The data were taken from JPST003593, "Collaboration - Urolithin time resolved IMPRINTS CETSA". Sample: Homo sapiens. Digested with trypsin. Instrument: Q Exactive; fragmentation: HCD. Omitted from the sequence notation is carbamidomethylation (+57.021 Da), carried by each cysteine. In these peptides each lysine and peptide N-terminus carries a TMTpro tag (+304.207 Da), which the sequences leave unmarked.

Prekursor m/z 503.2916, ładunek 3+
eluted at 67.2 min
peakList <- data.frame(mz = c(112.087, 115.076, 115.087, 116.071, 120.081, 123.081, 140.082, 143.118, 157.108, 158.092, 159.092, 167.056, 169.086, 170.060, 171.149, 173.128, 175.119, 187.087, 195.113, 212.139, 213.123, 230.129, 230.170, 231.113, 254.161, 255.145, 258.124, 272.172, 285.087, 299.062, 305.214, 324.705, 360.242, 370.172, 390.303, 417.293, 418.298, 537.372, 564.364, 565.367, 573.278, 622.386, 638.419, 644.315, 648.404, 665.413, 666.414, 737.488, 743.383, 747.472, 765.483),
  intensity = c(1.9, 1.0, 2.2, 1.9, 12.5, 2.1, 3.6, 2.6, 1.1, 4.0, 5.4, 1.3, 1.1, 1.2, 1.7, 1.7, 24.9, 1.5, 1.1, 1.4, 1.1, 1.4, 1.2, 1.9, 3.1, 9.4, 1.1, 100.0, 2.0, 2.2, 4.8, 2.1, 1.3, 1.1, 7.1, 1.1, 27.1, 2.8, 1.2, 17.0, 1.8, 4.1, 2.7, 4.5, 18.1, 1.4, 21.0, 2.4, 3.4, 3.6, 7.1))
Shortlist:
1) LFTVVAWDPR (confidence 0.99)
Elemental formula: C66[13C]7H111N15[15N]2O17
Calculated monoisotopic mass: 1506.8519 Da
Precursor mass error: +0.7 ppm
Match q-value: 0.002
Protein: Serine hydrolase BPHL (BPHL, Q86WA6)
Location: 88-97
Organism: Homo sapiens
Precursor neutral mass: 1506.853 Da
Interpreted peaks: imm(R-NH3) (112.087); imm(F) (120.081); y1-H2O (157.108); y1-NH3 (158.092); imm(W) (159.092); y1 (175.119); internal AW-CO (230.129); y2-H2O (254.161); y2-NH3 (255.145); internal AW (258.124); y2 (272.172); cleaved tag (305.214); y3-NH3 (370.172); a1 (390.303); b1 (418.298); a2 (537.372); b2 (565.367); y4 (573.278); a3 (638.419); y5 (644.315); b3-H2O (648.404); b3 (666.414); a4 (737.488); y6 (743.383); b4-H2O (747.472); b4 (765.483)